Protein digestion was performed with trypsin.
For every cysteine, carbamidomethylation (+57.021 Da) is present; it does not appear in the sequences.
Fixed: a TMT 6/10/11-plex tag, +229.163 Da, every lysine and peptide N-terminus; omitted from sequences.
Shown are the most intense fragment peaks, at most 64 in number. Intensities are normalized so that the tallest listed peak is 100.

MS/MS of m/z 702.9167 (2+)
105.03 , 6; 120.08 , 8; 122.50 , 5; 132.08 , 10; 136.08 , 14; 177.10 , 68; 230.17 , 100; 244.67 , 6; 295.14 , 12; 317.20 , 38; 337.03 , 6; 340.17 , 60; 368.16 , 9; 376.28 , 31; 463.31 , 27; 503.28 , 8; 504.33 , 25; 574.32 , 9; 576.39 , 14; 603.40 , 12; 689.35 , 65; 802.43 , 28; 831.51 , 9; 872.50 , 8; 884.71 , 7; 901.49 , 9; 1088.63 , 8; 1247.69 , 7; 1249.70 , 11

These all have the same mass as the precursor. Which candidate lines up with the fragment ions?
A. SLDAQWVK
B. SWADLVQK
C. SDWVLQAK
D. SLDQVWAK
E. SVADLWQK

B, which is SWADLVQK.

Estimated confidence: 99%
Interpreted peaks: 230.17 is tag ion; 317.20 is b1; 376.28 is y1; 503.28 is b2; 504.33 is y2; 574.32 is b3; 603.40 is y3; 689.35 is b4; 802.43 is b5; 831.51 is y5; 901.49 is b6; 1088.63 is y7